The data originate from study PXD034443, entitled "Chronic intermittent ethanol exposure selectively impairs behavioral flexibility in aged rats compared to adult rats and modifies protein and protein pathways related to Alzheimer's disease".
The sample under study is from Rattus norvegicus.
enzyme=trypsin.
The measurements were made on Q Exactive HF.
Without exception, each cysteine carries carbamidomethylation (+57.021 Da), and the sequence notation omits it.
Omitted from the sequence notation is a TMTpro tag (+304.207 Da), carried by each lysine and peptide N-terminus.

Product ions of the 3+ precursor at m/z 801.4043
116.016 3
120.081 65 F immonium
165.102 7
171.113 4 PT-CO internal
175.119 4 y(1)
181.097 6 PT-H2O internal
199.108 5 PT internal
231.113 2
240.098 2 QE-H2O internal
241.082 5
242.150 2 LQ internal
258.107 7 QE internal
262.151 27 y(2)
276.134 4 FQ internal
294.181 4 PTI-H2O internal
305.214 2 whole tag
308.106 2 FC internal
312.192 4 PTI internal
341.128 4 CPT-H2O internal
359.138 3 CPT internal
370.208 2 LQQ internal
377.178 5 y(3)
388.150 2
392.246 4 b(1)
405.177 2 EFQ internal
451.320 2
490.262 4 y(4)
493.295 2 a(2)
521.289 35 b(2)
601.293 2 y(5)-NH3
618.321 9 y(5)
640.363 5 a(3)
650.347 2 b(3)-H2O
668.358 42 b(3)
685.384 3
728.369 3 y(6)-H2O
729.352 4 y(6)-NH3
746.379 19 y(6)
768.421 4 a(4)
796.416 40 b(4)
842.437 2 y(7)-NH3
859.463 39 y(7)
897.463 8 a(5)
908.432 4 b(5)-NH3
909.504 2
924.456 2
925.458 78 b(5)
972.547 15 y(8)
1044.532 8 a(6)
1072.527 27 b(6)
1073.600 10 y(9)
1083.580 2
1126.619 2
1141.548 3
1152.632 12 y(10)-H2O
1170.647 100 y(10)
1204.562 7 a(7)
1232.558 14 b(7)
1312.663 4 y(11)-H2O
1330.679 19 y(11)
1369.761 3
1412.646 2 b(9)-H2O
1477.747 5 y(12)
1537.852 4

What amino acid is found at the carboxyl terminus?
That is arginine (R).

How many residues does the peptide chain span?
A total of 17 residues.

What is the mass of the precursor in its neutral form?
2401.191 Da, found by subtracting 1.00728 from the m/z and multiplying the difference by 3.

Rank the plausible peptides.
SEFQEFCPTILQQLDSR
Chance of being right: 99%

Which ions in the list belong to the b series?
b1, b2, b3, b4, b5, b6 and b7.

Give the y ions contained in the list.
y1, y2, y3, y4, y5, y6, y7, y8, y9, y10, y11 and y12.

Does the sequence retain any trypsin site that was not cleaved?
The peptide contains none.